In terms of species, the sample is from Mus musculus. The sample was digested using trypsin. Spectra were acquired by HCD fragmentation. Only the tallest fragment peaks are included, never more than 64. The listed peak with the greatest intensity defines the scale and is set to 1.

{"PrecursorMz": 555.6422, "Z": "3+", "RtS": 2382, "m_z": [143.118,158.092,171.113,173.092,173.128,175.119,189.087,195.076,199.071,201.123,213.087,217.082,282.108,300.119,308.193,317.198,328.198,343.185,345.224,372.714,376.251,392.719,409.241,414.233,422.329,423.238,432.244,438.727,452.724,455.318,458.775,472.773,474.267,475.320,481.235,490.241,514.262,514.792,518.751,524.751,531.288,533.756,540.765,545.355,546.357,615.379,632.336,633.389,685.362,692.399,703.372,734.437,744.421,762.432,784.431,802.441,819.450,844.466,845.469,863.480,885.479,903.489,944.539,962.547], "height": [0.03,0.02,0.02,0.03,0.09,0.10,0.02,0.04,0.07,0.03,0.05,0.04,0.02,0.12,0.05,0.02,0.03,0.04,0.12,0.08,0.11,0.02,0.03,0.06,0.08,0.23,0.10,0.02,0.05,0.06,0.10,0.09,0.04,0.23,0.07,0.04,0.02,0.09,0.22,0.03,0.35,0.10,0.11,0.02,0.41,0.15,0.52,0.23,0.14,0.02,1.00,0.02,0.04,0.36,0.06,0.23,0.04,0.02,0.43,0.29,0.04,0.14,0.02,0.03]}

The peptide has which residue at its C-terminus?
It is arginine (R).

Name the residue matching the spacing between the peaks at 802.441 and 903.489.
The residue matching the gap of 101.048 is threonine (T), residue mass 101.048.

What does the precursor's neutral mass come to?
1663.905 Da, from (m/z − 1.00728) × 3.

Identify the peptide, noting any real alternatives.
(tmtpro)-AVASETVATGEGLR, probability 0.99

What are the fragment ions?
703.37 y7, 632.34 y6, 845.47 b6-H2O, 546.36 b3, 762.43 b5, 531.29 y5, 863.48 b6, 633.39 b4, 802.44 y8, 475.32 b2, 615.38 b4-H2O, 685.36 y7-H2O, 903.49 y9, 345.22 y3, 376.25 b1, 175.12 y1, 173.13 int(TV-CO), 199.07 int(SE-H2O), 784.43 y8-H2O, 474.27 y4, 885.48 y9-H2O, 744.42 b5-H2O, 217.08 int(SE), 343.19 y7-H2O++, 201.12 int(TV), 173.09 int(AT), 962.55 b7, 328.20 y3-NH3, 143.12 int(VA-CO), 734.44 a5, 171.11 int(VA), 158.09 y1-NH3, 944.54 b7-H2O, 392.72 y8-H2O++, 189.09 int(SE-CO), 514.26 y5-NH3

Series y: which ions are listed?
y1, y3, y4, y5, y6, y7, y8 and y9.

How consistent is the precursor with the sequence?
Theoretical m/z = 555.6428, thus error = -1.1 ppm.